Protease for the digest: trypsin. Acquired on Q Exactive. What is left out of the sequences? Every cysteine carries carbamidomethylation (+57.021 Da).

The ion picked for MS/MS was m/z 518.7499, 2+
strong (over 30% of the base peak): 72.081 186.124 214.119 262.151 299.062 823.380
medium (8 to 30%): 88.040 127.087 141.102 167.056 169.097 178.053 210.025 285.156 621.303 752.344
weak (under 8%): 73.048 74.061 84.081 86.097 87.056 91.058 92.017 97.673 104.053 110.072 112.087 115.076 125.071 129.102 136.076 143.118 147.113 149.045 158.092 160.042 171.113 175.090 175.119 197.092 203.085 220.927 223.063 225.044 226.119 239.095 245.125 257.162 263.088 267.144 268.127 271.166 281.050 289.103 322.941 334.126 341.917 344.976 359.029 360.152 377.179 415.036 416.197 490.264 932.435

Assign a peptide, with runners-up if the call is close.
#1 NVAMMIDSR (firm)

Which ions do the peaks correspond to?
y(1) +R at 175.119, y(2) +S at 262.151, y(3) +D at 377.179, y(4) +I at 490.264, y(5) +M at 621.303, y(6) +M at 752.344, y(7) +A at 823.380, b(2) +NV at 214.119, b(3) +A at 285.156, b(4) +M at 416.197, y(1)-NH3 at 158.092, y(2)-NH3 at 245.125, y(3)-NH3 at 360.152, b(2)-NH3 at 197.092, b(3)-H2O at 267.144, b(3)-NH3 at 268.127, a(1) at 87.056, a(2) at 186.124, a(3) at 257.162, int VA-CO at 143.118, int VA at 171.113, int AM-CO at 175.090, int AM at 203.085, int MM at 263.088, int AMM at 334.126, Imm-V at 72.081, Imm-L/I at 86.097, Imm-D at 88.040, Imm-M at 104.053, Imm-R-NH3 at 112.087

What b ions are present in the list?
b2, b3 and b4.

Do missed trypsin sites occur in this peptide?
No missed cleavages.

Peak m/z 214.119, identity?
Peak m/z 214.119 -> b(2): the first 2 residues (NV), charge 1+.